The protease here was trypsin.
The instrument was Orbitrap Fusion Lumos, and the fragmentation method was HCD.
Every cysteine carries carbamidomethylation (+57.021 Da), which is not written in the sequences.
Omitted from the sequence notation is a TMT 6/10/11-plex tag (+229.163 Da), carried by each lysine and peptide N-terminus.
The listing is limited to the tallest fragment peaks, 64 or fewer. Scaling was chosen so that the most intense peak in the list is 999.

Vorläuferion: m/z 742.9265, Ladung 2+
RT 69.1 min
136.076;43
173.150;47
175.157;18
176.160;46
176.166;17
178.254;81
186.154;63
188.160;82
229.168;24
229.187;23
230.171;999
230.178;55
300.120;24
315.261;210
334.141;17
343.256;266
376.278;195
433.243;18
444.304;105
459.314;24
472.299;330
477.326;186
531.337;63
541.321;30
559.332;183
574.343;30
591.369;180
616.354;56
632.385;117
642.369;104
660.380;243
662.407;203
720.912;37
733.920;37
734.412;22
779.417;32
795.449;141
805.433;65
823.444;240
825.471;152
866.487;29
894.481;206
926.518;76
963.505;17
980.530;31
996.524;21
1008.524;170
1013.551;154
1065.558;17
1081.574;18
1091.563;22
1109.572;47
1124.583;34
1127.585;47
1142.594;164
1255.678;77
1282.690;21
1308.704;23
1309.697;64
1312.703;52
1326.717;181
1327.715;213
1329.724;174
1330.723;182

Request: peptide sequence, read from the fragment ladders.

Charge 2+ and m/z 742.9265 put the neutral mass of the precursor at 1483.838 Da.

y series, read from the C-terminus, starting from water plus a proton (19.018):
y1 376.278: +357.260 = K(+229.16)
y2 477.326: +101.048 = T
y3 591.369: +114.043 = N
y4 662.407: +71.038 = A
y5 825.471: +163.064 = Y
y6 926.518: +101.047 = T
y7 1013.551: +87.033 = S
y8 1142.594: +129.043 = E
Interval from the last y ion to the full peptide (MH+): 342.25 = L/I with the terminal +229.16

b series read N-terminus first; origin at a proton (1.007):
b1 343.256: +342.249 = L/I with the terminal +229.16
b2 472.299: +129.043 = E
b3 559.332: +87.033 = S
b4 660.380: +101.048 = T
b5 823.444: +163.064 = Y
b6 894.481: +71.037 = A
b7 1008.524: +114.043 = N
b8 1109.572: +101.048 = T
Subtracting water and the last b ion from MH+: 357.26 = K(+229.16)

The spectrum is assigned to LESTYANTK, calculated mass 1483.829 Da. Note that the steps do not separate L from I.

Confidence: 99%
Peak labels:
immonium Y 136.076
tag ion 230.171
a1 315.261
b1 343.256
y1 376.278
a2 444.304
y2-18 459.314
b2 472.299
y2 477.326
a3 531.337
b3-18 541.321
b3 559.332
y3-17 574.343
y3 591.369
a4 632.385
b4-18 642.369
b4 660.380
y4 662.407
prec-18^2 733.920
prec-17^2 734.412
a5 795.449
b5-18 805.433
b5 823.444
y5 825.471
a6 866.487
b6 894.481
y6 926.518
a7 980.530
y7-17 996.524
b7 1008.524
y7 1013.551
a8 1081.574
b8-18 1091.563
b8 1109.572
y8-18 1124.583
y8 1142.594